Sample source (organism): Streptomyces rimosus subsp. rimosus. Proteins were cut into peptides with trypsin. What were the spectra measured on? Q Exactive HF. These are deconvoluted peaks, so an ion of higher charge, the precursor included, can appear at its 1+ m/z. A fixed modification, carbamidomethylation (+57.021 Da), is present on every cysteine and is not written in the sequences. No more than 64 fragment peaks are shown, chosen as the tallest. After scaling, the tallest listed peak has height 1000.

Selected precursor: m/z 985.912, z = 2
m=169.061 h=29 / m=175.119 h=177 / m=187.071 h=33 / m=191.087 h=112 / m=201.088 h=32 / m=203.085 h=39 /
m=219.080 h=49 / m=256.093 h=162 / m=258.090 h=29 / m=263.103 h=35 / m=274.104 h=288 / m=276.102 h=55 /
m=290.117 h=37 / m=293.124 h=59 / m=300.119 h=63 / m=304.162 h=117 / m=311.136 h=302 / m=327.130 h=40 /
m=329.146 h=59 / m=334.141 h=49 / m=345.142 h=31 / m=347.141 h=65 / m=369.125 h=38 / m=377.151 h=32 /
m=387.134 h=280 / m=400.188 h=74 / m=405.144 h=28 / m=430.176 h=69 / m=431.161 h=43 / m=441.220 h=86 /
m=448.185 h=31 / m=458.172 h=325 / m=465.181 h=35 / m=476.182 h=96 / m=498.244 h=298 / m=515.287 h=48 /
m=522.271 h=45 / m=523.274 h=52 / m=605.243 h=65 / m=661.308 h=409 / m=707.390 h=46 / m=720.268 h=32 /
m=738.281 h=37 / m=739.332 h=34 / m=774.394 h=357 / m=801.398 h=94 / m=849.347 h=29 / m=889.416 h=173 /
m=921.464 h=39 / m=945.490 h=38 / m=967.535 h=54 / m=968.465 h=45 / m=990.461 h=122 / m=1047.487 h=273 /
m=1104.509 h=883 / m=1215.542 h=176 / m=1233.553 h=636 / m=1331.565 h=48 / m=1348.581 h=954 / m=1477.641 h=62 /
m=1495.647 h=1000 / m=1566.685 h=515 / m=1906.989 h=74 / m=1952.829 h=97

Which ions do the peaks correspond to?
- 175.119: y1
- 304.162: y2
- 441.220: y3
- 498.244: y4
- 661.308: y5
- 774.394: y6
- 889.416: y7
- 990.461: y8
- 1047.487: y9
- 1104.509: y10
- 1233.553: y11
- 1348.581: y12
- 1495.647: y13
- 1566.685: y14
- 187.071: b2
- 274.104: b3
- 405.144: b4
- 476.182: b5
- 738.281: b7
- 1215.542: y11-18
- 1477.641: y13-18
- 169.061: b2-18
- 256.093: b3-18
- 387.134: b4-18
- 458.172: b5-18
- 605.243: b6-18
- 720.268: b7-18
- 377.151: a4
- 448.185: a5
- 191.087: internal SM-28
- 203.085: internal MA
- 219.080: internal SM
- 258.090: internal GSM-18
- 263.103: internal FD
- 276.102: internal GSM
- 290.117: internal SMA
- 334.141: internal AFD
- 345.142: internal EGGT
- 347.141: internal GSMA
- 465.181: internal MAFD

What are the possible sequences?
EGSMAFDEGGTDIYGHER (secure, 99%)

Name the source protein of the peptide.
ATP-dependent 6-phosphofructokinase (pfkA2, A0ABY3ZCT0), residues 228 to 245.